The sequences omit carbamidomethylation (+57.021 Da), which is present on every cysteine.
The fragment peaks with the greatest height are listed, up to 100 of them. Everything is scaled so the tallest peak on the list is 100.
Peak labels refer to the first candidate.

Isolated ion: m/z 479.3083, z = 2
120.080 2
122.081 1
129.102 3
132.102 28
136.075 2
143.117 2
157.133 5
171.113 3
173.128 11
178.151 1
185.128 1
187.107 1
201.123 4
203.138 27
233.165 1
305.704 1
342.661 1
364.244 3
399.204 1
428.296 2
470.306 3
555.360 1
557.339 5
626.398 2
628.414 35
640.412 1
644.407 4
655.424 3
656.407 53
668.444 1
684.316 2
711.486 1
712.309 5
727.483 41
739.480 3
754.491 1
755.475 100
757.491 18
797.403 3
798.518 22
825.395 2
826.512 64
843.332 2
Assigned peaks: 132.10 (y1), 203.14 (y2), 644.41 (y6), 757.49 (y7), 201.12 (b2), 470.31 (b4), 557.34 (b5), 656.41 (b6), 755.48 (b7), 826.51 (b8), 185.13 (y2-H2O), 626.40 (y6-H2O), 739.48 (y7-H2O), 173.13 (a2), 628.41 (a6), 727.48 (a7), 798.52 (a8), 143.12 (int(VA-CO)), 171.11 (int(VA)), 187.11 (int(SV))
ID: SLIRSVVAL 0.99
Formula: C43H80N12O12
Precursor error: +0.2 ppm
Bonds covered: 7 of 8
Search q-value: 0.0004
Protein match: 26S proteasome non-ATPase regulatory subunit 7 (PSMD7, P51665)
Protein positions: 264-272
Measured neutral mass: 956.602 Da
Order taken from the database: S1-L2

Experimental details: PMA-differentiated THP-1 cells infected with BCG-GFP; lysis, immunoprecipitation with W6/32 (HLA class I), acid elution, RP-HPLC cleanup into two pooled fractions (odd/even); nanoLC-MS/MS on Orbitrap Fusion Lumos, HCD, searched with no enzyme specificity. Recorded for this sample: organism: Homo sapiens infected with Mycobacterium bovis BCG; strain: THP-1; material: macrophage-like cells (PMA-differentiated); treatment: infection with BCG-GFP; extract: HLA class I-bound peptides (W6/32 immunoprecipitation); fraction: pooled odd HPLC fractions. Digestion: none; peptides measured without protease treatment. MS instrument: Orbitrap Fusion Lumos.